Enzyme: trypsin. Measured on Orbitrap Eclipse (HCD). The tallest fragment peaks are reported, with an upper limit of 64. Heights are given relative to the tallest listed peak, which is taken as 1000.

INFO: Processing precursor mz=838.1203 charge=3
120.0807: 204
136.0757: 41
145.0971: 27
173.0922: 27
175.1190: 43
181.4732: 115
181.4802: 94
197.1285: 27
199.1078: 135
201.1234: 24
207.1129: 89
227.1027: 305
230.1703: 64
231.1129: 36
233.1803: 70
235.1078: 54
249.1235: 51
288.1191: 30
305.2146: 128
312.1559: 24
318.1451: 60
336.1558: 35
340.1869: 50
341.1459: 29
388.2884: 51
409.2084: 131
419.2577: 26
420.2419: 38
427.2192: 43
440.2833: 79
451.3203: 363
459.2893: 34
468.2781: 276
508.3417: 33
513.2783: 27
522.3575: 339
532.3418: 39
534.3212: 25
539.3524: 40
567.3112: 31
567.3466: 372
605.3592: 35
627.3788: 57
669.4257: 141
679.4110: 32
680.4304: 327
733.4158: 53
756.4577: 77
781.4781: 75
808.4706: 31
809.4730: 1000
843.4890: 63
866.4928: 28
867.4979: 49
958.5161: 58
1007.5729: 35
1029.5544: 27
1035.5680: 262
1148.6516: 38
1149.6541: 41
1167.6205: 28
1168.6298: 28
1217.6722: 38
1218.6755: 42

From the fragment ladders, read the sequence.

Precursor m/z 838.1203 at 3+ works out to 2511.339 Da neutral mass.

Series: y; read from: C-terminus; start: water plus a proton (19.018):
y1 451.3203: +432.3025 = K(+304.21)
y2 522.3575: +71.0372 = A
y3 669.4257: +147.0682 = F
y4 756.4577: +87.0320 = S
y5 843.4890: +87.0313 = S
y6 958.5161: +115.0271 = D
y7 1029.5544: +71.0383 = A
Last y ion to whole peptide (MH+): 1482.79 = unidentified residues

b series, reading in from the N-terminus, initial value a proton (1.007):
b1 468.2781: +467.2708 = Y with the terminal +304.21
b2 567.3466: +99.0685 = V
b3 680.4304: +113.0838 = L/I
b4 809.4730: +129.0426 = E
b6 1035.5680: +226.0950 = maybe E + P; order not shown
b7 1148.6516: +113.0836 = L/I

Between the cleavages of b 1148.6516 and y 1029.5544, by the precursor mass: 335.15 = unidentified residues

The steps fix [TMTpro]-YVLE[226.0950 Da]L[335.15 Da]ADSSFAK[TMTpro], where a mass stands for residues that they leave open. L = Leu or Ile.

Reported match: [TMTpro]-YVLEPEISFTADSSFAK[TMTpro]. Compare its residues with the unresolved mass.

226.0950 = PE (calculated 226.095)
335.15 = SFT (calculated 335.148)
Whole peptide: calculated 2511.339 Da, measured 2511.339.

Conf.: near certain, 99%
Assignments:
imm. F	120.0807
imm. Y	136.0757
int TA-28	145.0971
int TA	173.0922
int EP-28	199.1078
int IS	201.1234
int SF-28	207.1129
int EP	227.1027
int FT-18	231.1129
int SF	235.1078
int FT	249.1235
int TAD	288.1191
intact tag	305.2146
int SFT-18	318.1451
int SFT	336.1558
int LEP	340.1869
int PEIS	427.2192
a1	440.2833
y1	451.3203
b1	468.2781
y2	522.3575
a2	539.3524
b2	567.3466
y3	669.4257
b3	680.4304
y4	756.4577
a4	781.4781
b4	809.4730
y5	843.4890
y6	958.5161
a6	1007.5729
y7	1029.5544
b6	1035.5680
b7	1148.6516
b7 13C	1149.6541
b8-18	1217.6722
b8-18 13C	1218.6755